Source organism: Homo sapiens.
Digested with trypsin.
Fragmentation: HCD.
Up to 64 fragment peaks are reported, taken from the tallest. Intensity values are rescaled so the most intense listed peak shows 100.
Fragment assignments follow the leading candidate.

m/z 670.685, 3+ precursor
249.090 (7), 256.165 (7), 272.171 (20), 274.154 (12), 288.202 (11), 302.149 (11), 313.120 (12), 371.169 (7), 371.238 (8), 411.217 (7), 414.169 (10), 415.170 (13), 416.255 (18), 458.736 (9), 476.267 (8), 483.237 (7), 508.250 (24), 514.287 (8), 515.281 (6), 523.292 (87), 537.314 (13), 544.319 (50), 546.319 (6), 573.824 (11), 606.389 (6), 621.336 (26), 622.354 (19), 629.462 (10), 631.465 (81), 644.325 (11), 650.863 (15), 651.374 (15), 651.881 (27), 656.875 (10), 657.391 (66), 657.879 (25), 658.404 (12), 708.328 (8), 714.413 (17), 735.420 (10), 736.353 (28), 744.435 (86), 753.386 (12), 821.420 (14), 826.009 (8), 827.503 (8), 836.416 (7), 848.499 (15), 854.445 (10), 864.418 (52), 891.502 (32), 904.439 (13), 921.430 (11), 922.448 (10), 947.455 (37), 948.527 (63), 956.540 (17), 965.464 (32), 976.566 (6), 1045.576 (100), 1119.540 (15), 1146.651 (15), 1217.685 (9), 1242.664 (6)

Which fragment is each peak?
y2 (288.20), y4 (544.32), y6 (744.44), y7 (891.50), y8 (948.53), y9 (1045.58), y9^2+ (523.29), b2 (256.17), b4 (508.25), b5 (621.34), b6 (736.35), b7 (864.42), b8 (965.46), b8^2+ (483.24), b10 (1119.54), y9-H2O^2+ (514.29), b8-H2O (947.46), internal-PGF (302.15)

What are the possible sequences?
{"[+43.0058]-LVDHIDQTPGFSLQQLR": "confident, 99%"}

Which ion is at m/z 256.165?
m/z 256.165 corresponds to b2, i.e. the first 2 residues (LV), charge 1+.

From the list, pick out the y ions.
y2, y4, y6, y7, y8 and y9.